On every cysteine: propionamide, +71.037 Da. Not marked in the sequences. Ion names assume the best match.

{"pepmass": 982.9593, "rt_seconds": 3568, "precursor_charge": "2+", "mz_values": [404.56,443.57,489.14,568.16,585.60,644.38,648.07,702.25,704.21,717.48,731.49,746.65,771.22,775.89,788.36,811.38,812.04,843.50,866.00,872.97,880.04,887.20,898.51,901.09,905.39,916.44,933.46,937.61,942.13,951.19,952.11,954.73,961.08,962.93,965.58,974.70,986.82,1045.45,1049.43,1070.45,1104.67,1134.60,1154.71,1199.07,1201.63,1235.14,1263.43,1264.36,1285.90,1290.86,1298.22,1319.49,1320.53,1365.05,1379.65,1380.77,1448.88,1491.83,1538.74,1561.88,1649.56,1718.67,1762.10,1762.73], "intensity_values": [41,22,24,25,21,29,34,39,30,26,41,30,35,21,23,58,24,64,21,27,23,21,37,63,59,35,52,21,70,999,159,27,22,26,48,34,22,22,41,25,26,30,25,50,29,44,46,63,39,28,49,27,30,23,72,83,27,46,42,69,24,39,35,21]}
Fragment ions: 702.25 b7+, 717.48 y7+, 788.36 y8+, 898.51 y9-H2O+, 916.44 y9+, 1049.43 b10+, 1134.60 y11+, 1319.49 b13+, 1491.83 y14+, 1561.88 b15+
Candidate peptides:
1. TGGEEEVEAM[Oxidation]KAALEAEGK (confidence 99%)
Theoretical neutral mass: 1963.9045 Da
Error: -0.2 ppm
Intensity explained: 11%
Source protein: 5,10-methylenetetrahydrofolate reductase (CPZ25_011930, A0A4P9C970)
Species: Eubacterium maltosivorans

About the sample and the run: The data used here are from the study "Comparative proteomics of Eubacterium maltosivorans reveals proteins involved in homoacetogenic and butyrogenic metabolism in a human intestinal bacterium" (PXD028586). The sample is from Eubacterium maltosivorans. Conditions of this sample: material: cells; time: late exponential phase. Enzyme used for proteolysis: trypsin. Peptides were fragmented with CID and the spectra were recorded on LTQ Orbitrap. Low-resolution MS/MS; allow 0.5 m/z on fragment masses.